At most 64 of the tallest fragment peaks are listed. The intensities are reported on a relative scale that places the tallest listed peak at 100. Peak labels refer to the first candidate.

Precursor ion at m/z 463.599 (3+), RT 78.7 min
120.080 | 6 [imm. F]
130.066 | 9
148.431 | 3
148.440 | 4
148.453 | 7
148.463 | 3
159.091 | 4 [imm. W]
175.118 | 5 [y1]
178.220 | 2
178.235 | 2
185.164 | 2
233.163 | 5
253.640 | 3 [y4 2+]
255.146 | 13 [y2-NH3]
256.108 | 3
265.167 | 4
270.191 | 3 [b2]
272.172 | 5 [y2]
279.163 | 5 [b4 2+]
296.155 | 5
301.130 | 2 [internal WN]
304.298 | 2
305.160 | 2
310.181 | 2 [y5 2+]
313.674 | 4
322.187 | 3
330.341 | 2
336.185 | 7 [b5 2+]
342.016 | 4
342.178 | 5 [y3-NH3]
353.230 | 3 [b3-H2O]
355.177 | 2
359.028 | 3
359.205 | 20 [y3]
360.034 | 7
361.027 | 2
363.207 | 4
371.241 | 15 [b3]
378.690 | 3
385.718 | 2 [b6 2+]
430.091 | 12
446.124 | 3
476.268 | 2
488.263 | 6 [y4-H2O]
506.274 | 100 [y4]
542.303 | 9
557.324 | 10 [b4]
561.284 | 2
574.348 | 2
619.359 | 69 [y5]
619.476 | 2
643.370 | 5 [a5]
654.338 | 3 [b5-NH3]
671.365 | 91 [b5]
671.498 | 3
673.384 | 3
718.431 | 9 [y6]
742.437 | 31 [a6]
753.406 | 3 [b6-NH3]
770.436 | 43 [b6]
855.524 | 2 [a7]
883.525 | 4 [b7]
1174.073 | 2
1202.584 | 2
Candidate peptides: {"RITWNVLFSPR": "confident"}
Modified residues: none | Chemical formula: C65H101N19O15 | Share of listed intensity explained: 79% | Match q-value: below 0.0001 | Organism: Mus musculus

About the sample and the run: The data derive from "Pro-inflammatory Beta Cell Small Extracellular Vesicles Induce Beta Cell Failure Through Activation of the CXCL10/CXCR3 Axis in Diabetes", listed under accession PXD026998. The sample was obtained from Mus musculus. The sample: strain: MIN6; material: small extracellular vesicles from beta cells. The sample was digested using trypsin. Mass spectrometer Orbitrap Fusion Lumos, fragmentation HCD.